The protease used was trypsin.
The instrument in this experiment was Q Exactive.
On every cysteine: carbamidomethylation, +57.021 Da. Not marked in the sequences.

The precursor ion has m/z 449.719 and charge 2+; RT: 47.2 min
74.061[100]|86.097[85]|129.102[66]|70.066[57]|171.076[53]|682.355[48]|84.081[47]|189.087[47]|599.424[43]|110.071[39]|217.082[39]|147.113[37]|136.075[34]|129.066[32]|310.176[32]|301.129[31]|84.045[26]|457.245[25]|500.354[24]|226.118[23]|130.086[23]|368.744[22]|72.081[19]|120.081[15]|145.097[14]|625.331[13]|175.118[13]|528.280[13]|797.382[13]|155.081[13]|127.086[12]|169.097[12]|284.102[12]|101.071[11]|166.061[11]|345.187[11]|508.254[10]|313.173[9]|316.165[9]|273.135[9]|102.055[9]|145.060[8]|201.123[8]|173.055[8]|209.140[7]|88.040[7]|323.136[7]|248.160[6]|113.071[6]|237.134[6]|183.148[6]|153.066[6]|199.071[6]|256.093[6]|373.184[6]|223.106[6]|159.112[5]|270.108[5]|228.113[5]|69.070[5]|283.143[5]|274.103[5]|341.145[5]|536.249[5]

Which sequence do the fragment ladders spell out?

The uncharged mass of the precursor at m/z 449.719 (2+) is 897.423 Da.

Take water plus a proton (19.018) as the start and read the y series from the C-terminus:
y1 147.113: +128.095 = K
y2 310.176: +163.063 = Y
y3 457.245: +147.069 = F
y4 528.280: +71.035 = A
y5 625.331: +97.051 = P
y6 682.355: +57.024 = G
y7 797.382: +115.027 = D
MH+ exceeds the last y ion by 101.05, corresponding to T

From the N-terminus, the b series, with one proton (1.007) as its origin:
b2 217.082: +216.075 = a gap (could be D + T, or E + S, in either order)
b3 274.103: +57.021 = G

For the matched peptide, TDGPAFYK, the calculated mass is 897.423 Da.

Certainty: almost certain, 99%
Annotation: 70.066 (imm P) | 74.061 (a1) | 84.081 (imm K-NH3) | 88.040 (imm D) | 120.081 (imm F) | 127.086 (int GP-CO) | 129.102 (y1-H2O) | 130.086 (y1-NH3) | 136.075 (imm Y) | 145.060 (int DG-CO) | 147.113 (y1) | 155.081 (int GP) | 169.097 (int PA) | 173.055 (int DG) | 189.087 (a2) | 199.071 (b2-H2O) | 217.082 (b2) | 226.118 (int GPA) | 256.093 (b3-H2O) | 270.108 (int DGP) | 274.103 (b3) | 310.176 (y2) | 313.173 (y5++) | 316.165 (int PAF) | 341.145 (int DGPA) | 373.184 (int GPAF) | 457.245 (y3) | 528.280 (y4) | 625.331 (y5) | 682.355 (y6) | 797.382 (y7)